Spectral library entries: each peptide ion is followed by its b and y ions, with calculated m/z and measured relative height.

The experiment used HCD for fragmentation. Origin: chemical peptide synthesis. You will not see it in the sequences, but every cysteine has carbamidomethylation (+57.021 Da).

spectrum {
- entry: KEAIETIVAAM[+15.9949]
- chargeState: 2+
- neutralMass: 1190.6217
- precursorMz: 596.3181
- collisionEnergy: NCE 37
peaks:
'166.053': 1.000 (y1+)
'237.090': 0.490 (y2+)
'258.145': 0.040 (b2+)
'308.127': 0.110 (y3+)
'329.182': 0.050 (b3+)
'407.196': 0.040 (y4+)
'442.266': 0.050 (b4+)
'571.309': 0.050 (b5+)
'672.356': 0.150 (b6+)
'785.440': 0.290 (b7+)
'884.509': 0.110 (b8+)
'955.546': 0.050 (b9+)
'1026.583': 0.020 (b10+)
}

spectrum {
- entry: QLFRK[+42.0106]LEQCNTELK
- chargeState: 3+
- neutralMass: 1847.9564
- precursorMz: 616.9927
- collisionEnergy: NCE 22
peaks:
'147.113': 0.170 (y1+)
'242.150': 0.110 (b2+)
'260.197': 0.180 (y2+)
'382.684': 0.050 (y6++)
'414.758': 0.050 (b6++)
'446.713': 0.120 (y7++)
'479.279': 0.180 (b7++)
'511.235': 0.060 (y8++)
'543.309': 0.050 (b8++)
'545.319': 0.120 (b4+)
'604.330': 0.190 (y5+)
'730.880': 0.050 (y11++)
'764.361': 0.360 (y6+)
'795.391': 0.100 (b12++)
'804.414': 1.000 (y12++)
'860.956': 0.110 (y13++)
'892.419': 0.430 (y7+)
'957.552': 0.060 (b7+)
'1021.462': 0.330 (y8+)
}

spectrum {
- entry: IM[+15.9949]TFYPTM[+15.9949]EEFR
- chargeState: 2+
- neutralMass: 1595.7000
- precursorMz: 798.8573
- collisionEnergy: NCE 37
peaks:
'175.119': 0.342 (y1+)
'261.127': 1.000 (b2+)
'322.187': 0.553 (y2+)
'362.174': 0.605 (b3+)
'451.230': 0.237 (y3+)
'509.243': 0.053 (b4+)
'544.740': 0.026 (y8++)
'580.273': 0.158 (y4+)
'727.308': 0.079 (y5+)
'828.356': 0.105 (y6+)
'925.408': 0.842 (y7+)
'1088.472': 0.211 (y8+)
'1235.540': 0.105 (y9+)
'1336.588': 0.105 (y10+)
}

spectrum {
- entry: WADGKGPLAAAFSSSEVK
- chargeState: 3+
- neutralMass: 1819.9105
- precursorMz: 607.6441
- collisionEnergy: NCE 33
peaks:
'147.113': 0.160 (y1+)
'246.181': 0.300 (y2+)
'258.124': 0.230 (b2+)
'375.224': 0.050 (y3+)
'392.198': 0.060 (y7++)
'413.216': 0.040 (b8++)
'448.735': 0.080 (b9++)
'462.256': 0.140 (y4+)
'484.253': 0.090 (b10++)
'519.772': 0.040 (b11++)
'549.288': 0.320 (y5+)
'558.267': 0.040 (b5+)
'615.289': 0.020 (b6+)
'636.320': 0.940 (y6+)
'696.380': 0.060 (y14++)
'724.891': 0.120 (y15++)
'782.404': 0.210 (y16++)
'783.388': 1.000 (y7+)
'817.923': 0.230 (y17++)
'825.425': 0.140 (b8+)
'854.425': 0.640 (y8+)
'896.462': 0.160 (b9+)
'925.463': 0.470 (y9+)
'967.500': 0.090 (b10+)
'996.500': 0.290 (y10+)
'1038.537': 0.120 (b11+)
'1109.584': 0.040 (y11+)
'1206.636': 0.140 (y12+)
'1263.658': 0.220 (y13+)
}

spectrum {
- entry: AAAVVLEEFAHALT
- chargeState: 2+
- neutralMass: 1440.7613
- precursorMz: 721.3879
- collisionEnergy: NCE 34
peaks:
'120.066': 0.030 (y1+)
'143.081': 0.340 (b2+)
'214.119': 1.000 (b3+)
'233.150': 0.020 (y2+)
'313.187': 0.710 (b4+)
'412.255': 0.190 (b5+)
'441.246': 0.210 (y4+)
'512.283': 0.080 (y5+)
'525.340': 0.030 (b6+)
'569.798': 0.010 (b11++)
'654.382': 0.010 (b7+)
'659.351': 0.050 (y6+)
'783.425': 0.010 (b8+)
'788.394': 0.070 (y7+)
'917.436': 0.130 (y8+)
'930.493': 0.010 (b9+)
'1001.530': 0.010 (b10+)
'1030.520': 0.200 (y9+)
'1129.589': 0.170 (y10+)
'1138.589': 0.030 (b11+)
'1209.626': 0.060 (b12+)
'1228.657': 0.030 (y11+)
'1299.694': 0.010 (y12+)
}

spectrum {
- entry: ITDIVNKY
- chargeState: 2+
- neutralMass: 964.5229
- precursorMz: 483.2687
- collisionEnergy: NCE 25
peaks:
'182.081': 0.110 (y1+)
'215.139': 0.440 (b2+)
'310.176': 0.080 (y2+)
'330.166': 0.220 (b3+)
'392.732': 0.010 (b7++)
'424.219': 0.190 (y3+)
'426.727': 0.060 (y7++)
'443.250': 0.060 (b4+)
'523.287': 0.260 (y4+)
'542.318': 0.020 (b5+)
'636.372': 0.160 (y5+)
'656.361': 0.020 (b6+)
'751.398': 1.000 (y6+)
'784.456': 0.020 (b7+)
'852.446': 0.810 (y7+)
}

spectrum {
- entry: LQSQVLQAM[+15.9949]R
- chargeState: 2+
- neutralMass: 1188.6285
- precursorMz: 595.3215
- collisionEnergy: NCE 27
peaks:
'175.119': 0.050 (y1+)
'242.150': 0.750 (b2+)
'322.154': 0.050 (y2+)
'329.182': 0.120 (b3+)
'393.191': 0.180 (y3+)
'457.241': 0.100 (b4+)
'474.750': 0.050 (y8++)
'521.250': 0.300 (y4+)
'538.779': 0.070 (y9++)
'556.309': 0.100 (b5+)
'634.334': 0.490 (y5+)
'669.393': 0.070 (b6+)
'733.403': 0.250 (y6+)
'797.452': 0.050 (b7+)
'861.461': 0.150 (y7+)
'948.493': 1.000 (y8+)
'1076.552': 0.010 (y9+)
}

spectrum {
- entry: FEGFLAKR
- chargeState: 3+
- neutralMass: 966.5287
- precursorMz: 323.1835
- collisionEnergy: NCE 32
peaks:
'175.119': 0.610 (y1+)
'187.629': 0.020 (y3++)
'244.171': 0.130 (y4++)
'277.118': 0.080 (b2+)
'303.214': 0.250 (y2+)
'317.705': 0.050 (y5++)
'334.140': 0.090 (b3+)
'346.216': 0.060 (y6++)
'374.251': 1.000 (y3+)
'487.335': 0.660 (y4+)
'634.404': 0.080 (y5+)
'691.425': 0.100 (y6+)
}

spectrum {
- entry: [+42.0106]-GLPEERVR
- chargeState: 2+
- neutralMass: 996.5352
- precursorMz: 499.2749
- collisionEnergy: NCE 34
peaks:
'175.119': 0.440 (y1+)
'213.123': 0.060 (b2+)
'274.187': 0.060 (y2+)
'280.169': 0.330 (y4++)
'310.176': 0.020 (b3+)
'344.690': 0.010 (y5++)
'393.217': 1.000 (y6++)
'430.288': 0.050 (y3+)
'449.759': 0.080 (y7++)
'559.331': 0.060 (y4+)
'688.374': 0.050 (y5+)
'724.362': 0.080 (b6+)
'785.426': 0.200 (y6+)
'823.431': 0.040 (b7+)
}

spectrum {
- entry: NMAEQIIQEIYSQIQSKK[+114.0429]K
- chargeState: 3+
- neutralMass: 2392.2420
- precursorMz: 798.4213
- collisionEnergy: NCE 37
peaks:
'147.113': 0.150 (y1+)
'246.091': 1.000 (b2+)
'317.128': 0.550 (b3+)
'389.251': 0.450 (y2+)
'446.170': 0.170 (b4+)
'517.346': 0.240 (y3+)
'530.809': 0.090 (y8++)
'574.229': 0.070 (b5+)
'604.378': 0.470 (y4+)
'612.341': 0.190 (y9++)
'668.883': 0.060 (y10++)
'732.436': 0.440 (y5+)
'733.404': 0.170 (y11++)
'797.433': 0.220 (y12++)
'845.520': 0.330 (y6+)
'853.975': 0.200 (y13++)
'910.517': 0.100 (y14++)
'973.579': 0.090 (y7+)
'974.547': 0.090 (y15++)
'1060.611': 0.740 (y8+)
'1074.587': 0.070 (y17++)
'1223.674': 0.760 (y9+)
'1336.758': 0.360 (y10+)
'1465.801': 0.370 (y11+)
'1593.859': 0.190 (y12+)
'1706.944': 0.100 (y13+)
}

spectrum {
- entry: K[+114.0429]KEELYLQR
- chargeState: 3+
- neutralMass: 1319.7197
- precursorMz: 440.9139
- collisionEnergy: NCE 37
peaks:
'175.119': 0.320 (y1+)
'208.634': 0.020 (y3++)
'303.178': 0.440 (y2+)
'371.240': 0.050 (b2+)
'416.262': 1.000 (y3+)
'500.283': 0.050 (b3+)
'539.798': 0.030 (y8++)
'579.325': 0.850 (y4+)
'629.325': 0.070 (b4+)
'692.409': 0.140 (y5+)
'742.409': 0.050 (b5+)
'821.452': 0.120 (y6+)
'905.473': 0.010 (b6+)
'950.494': 0.240 (y7+)
'1078.589': 0.100 (y8+)
}

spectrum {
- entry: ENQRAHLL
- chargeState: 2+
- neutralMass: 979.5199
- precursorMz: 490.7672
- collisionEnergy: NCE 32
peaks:
'132.102': 0.043 (y1+)
'245.186': 0.255 (y2+)
'368.678': 0.883 (b6++)
'369.224': 0.011 (y6++)
'382.245': 0.043 (y3+)
'425.220': 0.287 (b7++)
'426.246': 0.053 (y7++)
'453.282': 0.021 (y4+)
'528.253': 0.106 (b4+)
'599.290': 0.245 (b5+)
'609.383': 0.064 (y5+)
'736.349': 1.000 (b6+)
'849.433': 0.043 (b7+)
'851.485': 0.043 (y7+)
}